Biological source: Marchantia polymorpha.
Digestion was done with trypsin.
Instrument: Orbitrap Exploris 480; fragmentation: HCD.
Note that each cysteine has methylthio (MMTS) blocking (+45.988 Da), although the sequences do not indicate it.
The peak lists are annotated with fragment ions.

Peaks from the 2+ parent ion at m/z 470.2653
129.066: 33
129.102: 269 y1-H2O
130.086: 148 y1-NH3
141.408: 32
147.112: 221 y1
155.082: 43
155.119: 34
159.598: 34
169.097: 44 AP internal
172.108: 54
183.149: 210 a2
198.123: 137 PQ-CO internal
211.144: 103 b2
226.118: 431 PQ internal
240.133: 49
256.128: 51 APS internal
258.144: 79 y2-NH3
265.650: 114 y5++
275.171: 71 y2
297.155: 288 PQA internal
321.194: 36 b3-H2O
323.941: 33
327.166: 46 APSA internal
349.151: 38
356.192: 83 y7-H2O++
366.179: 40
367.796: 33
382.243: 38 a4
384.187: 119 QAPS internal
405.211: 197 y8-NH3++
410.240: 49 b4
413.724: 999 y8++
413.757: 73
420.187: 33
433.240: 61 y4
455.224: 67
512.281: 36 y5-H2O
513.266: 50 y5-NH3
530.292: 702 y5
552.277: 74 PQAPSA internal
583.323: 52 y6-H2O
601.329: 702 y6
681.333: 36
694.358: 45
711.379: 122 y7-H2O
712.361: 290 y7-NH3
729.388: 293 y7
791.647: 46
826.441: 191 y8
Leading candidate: LPQAPSAQK
How sure: high, 99%
Close rivals: nothing close
Mods: none | Elemental formula: C41H70N12O13 | Calculated monoisotopic mass: 938.5185 Da | Matched intensity: 90% | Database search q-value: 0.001 | Precursor neutral mass: 938.516 Da | Residues the ladder does not order: S6-A7